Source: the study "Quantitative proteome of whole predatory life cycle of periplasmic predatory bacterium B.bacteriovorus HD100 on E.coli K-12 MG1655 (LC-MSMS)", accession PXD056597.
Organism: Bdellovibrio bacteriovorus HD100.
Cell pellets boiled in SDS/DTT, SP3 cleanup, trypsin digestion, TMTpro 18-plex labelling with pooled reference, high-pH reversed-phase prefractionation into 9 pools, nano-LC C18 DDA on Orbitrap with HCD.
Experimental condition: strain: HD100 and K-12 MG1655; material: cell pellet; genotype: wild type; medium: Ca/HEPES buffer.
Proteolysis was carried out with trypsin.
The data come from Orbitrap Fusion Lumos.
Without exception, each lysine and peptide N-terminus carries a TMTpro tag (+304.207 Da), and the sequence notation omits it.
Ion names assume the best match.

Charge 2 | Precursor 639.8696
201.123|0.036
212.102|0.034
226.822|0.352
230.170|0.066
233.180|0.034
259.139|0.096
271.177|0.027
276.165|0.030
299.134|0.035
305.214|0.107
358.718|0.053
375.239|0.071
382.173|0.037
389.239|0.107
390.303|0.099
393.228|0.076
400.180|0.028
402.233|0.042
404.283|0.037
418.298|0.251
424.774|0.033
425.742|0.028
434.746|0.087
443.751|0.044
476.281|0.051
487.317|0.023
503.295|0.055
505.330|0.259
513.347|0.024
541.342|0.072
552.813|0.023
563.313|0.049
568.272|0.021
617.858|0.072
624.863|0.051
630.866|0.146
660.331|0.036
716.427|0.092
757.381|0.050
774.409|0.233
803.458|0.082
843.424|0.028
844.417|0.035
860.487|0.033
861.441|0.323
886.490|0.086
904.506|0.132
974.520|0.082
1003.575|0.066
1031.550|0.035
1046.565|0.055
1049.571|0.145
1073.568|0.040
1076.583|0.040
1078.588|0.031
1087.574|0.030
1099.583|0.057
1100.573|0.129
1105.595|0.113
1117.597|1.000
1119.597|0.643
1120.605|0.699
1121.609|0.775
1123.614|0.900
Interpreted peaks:
276.165	y2 +TR
375.239	y3 +V
476.281	y4 +T
563.313	y5 +S
774.409	y7 +PN
861.441	y8 +S
418.298	b1 +L
505.330	b2 +S
716.427	b4 +PN
803.458	b5 +S
904.506	b6 +T
1003.575	b7 +V
259.139	y2-NH3
660.331	y6-NH3
757.381	y7-NH3
843.424	y8-H2O
844.417	y8-NH3
487.317	b2-H2O
886.490	b6-H2O
390.303	a1
630.866	precursor-H2O(2+)
299.134	int(SPN)
400.180	int(PNST)
305.214	intact tag
Interpretation: LSPNSTVTR
Probability correct: 99%
Also possible: none
Molecular formula: C48[13C]7H96N14[15N]2O18
Theoretical neutral mass: 1277.7264 Da
Mass error: -1.4 ppm
Bond coverage: 6 of 8
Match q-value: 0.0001
Protein's organism: Bdellovibrio bacteriovorus
Measured neutral mass: 1277.725 Da